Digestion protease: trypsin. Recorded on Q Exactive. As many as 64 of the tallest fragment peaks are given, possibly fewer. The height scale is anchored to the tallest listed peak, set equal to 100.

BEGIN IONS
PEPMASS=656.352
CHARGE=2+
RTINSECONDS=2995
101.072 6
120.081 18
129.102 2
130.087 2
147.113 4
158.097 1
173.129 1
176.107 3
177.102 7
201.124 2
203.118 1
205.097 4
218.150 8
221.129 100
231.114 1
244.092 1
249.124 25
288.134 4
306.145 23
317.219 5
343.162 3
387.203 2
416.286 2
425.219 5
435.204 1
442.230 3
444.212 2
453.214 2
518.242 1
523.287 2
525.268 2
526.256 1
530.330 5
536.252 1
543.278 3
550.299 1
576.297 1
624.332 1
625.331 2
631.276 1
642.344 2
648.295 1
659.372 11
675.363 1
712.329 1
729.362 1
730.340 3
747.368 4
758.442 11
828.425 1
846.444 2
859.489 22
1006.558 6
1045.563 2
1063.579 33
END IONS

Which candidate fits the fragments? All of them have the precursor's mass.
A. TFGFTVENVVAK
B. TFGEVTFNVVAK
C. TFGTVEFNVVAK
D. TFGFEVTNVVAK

A, sequence TFGFTVENVVAK.

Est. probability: 99%
Peak assignments:
Imm-F: 120.081
y1-H2O: 129.102
y1-NH3: 130.087
y1: 147.113
FG-CO internal: 177.102
y2-NH3: 201.124
FG internal: 205.097
y2: 218.150
a2: 221.129
b2-H2O: 231.114
EN internal: 244.092
b2: 249.124
b3-H2O: 288.134
b3: 306.145
y3: 317.219
VEN internal: 343.162
y4: 416.286
a4: 425.219
b4-H2O: 435.204
VENV internal: 442.230
TVEN internal: 444.212
b4: 453.214
y10-H2O++: 523.287
y5: 530.330
b5-H2O: 536.252
y6-NH3: 642.344
y6: 659.372
y7: 758.442
y8: 859.489
y9: 1006.558
y10-H2O: 1045.563
y10: 1063.579